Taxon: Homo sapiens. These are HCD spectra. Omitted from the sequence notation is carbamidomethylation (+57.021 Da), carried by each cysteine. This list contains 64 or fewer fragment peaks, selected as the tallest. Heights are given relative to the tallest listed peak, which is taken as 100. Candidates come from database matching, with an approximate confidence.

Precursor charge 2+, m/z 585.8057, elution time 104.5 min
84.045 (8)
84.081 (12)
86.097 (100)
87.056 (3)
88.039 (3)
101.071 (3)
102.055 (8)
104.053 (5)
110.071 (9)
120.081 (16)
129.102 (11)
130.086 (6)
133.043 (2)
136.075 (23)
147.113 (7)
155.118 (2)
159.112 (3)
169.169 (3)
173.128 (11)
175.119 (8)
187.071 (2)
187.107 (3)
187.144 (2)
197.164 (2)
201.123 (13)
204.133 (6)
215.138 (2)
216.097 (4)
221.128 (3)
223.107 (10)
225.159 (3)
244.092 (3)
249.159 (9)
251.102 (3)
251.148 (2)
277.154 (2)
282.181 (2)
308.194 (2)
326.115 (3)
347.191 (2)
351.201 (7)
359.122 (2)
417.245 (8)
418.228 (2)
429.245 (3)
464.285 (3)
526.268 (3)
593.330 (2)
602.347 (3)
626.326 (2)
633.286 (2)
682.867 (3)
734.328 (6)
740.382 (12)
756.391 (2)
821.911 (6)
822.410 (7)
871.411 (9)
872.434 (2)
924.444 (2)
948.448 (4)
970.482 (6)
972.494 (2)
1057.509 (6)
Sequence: ISVDYEIFGK
Confidence: 99%
Close rivals: none
Modified residues: none
Formula: C55H83N11O17
Monoisotopic mass: 1169.5968 Da
Precursor error: +0.0 ppm
Explained intensity: 62%
Cleavages seen: 9 of 9
Taxon: Homo sapiens
Residues the ladder does not order: none
Ions assigned: imm. L/I 86.097, imm. Y 136.075, imm. F 120.081, b2 201.123, imm. K-NH3 84.081, y1-H2O 129.102, a2 173.128, y7 871.411, imm. E-H2O 84.045, imm. E 102.055, y1 147.113, y3 351.201, y8 970.482, y1-NH3 130.086, y9 1057.509, y2 204.133, imm. D 88.039, y4 464.285, y2-NH3 187.107, y6 756.391, b3-H2O 282.181, y5 593.330